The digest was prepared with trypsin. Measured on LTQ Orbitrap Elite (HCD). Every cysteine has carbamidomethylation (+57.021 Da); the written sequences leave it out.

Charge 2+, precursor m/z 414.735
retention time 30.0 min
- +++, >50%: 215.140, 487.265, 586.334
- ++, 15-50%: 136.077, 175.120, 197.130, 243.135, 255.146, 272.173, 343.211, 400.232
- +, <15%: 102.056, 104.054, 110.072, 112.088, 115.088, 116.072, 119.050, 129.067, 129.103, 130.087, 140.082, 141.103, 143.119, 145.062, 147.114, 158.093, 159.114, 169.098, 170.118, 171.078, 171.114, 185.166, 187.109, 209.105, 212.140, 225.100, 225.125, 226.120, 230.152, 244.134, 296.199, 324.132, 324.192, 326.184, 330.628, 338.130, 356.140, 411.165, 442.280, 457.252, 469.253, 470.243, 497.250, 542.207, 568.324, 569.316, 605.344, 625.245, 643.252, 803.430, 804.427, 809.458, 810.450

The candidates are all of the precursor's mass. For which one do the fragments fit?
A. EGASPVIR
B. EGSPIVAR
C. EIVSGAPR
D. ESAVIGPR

Final answer: C, EIVSGAPR. Series b and y, matched ions: 1 for A, 1 for B, 8 for C and 3 for D.

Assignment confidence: 99%
Assigned peaks: 102.056 = a1 | 112.088 = imm R-NH3 | 129.067 = int GA | 141.103 = int AP-CO | 145.062 = int SG | 158.093 = y1-NH3 | 159.114 = int VS-CO | 169.098 = int AP | 175.120 = y1 | 187.109 = int VS | 215.140 = a2 | 225.125 = b2-H2O | 226.120 = int GAP | 243.135 = b2 | 244.134 = y5++ | 255.146 = y2-NH3 | 272.173 = y2 | 324.192 = b3-H2O | 326.184 = y3-NH3 | 343.211 = y3 | 400.232 = y4 | 469.253 = y5-H2O | 470.243 = y5-NH3 | 487.265 = y5 | 568.324 = y6-H2O | 586.334 = y6